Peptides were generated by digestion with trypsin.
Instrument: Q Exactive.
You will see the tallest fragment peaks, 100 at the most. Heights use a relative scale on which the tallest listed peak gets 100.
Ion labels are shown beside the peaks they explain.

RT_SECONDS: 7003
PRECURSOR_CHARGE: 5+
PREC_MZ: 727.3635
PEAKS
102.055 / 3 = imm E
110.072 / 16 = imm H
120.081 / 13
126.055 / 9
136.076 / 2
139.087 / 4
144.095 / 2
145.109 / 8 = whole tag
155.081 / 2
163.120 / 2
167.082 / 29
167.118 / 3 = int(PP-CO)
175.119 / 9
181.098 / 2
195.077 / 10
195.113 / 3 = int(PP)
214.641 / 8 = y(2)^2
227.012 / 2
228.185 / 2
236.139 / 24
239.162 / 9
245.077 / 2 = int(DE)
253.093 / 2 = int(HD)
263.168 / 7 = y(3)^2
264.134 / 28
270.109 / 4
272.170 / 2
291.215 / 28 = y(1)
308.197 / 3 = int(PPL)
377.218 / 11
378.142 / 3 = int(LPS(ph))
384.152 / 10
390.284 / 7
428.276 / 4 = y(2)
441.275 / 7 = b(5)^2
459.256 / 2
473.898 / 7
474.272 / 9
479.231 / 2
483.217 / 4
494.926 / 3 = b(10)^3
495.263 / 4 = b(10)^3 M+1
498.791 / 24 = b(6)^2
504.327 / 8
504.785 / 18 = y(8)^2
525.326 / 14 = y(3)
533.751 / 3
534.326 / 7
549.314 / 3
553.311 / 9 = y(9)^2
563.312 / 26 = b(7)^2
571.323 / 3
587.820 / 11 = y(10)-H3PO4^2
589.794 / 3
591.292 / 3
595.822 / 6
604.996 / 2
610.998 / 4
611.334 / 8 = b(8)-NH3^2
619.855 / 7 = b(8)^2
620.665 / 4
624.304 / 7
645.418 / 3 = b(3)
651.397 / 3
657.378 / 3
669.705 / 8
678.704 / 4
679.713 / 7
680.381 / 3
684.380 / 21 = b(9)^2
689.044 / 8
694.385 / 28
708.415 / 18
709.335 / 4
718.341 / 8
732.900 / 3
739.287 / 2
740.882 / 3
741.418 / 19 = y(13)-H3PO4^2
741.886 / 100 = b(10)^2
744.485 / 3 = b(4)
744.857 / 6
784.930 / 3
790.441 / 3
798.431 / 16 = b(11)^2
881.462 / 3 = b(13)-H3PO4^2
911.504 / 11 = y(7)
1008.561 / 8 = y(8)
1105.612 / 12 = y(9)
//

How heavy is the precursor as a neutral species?
From (m/z − 1.00728) × 5 we get 3631.781 Da.

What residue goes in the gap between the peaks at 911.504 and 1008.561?
The observed gap, 97.057, agrees with the residue mass of proline (P), 97.053.

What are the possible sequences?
{"(itraq4)-VK(itraq4)EVHDELEDLPS(ph)PPPPLS(ph)PPPTTSPHK(itraq4)": 0.99}

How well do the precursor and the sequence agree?
The calculated m/z is 727.3661, so the error is -3.6 ppm.

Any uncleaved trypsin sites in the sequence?
Yes, 1; the enzyme did not cut after K2.

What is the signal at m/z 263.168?
The signal at m/z 263.168 is annotated y(3)^2: the last 3 residues (PHK), charge 2+.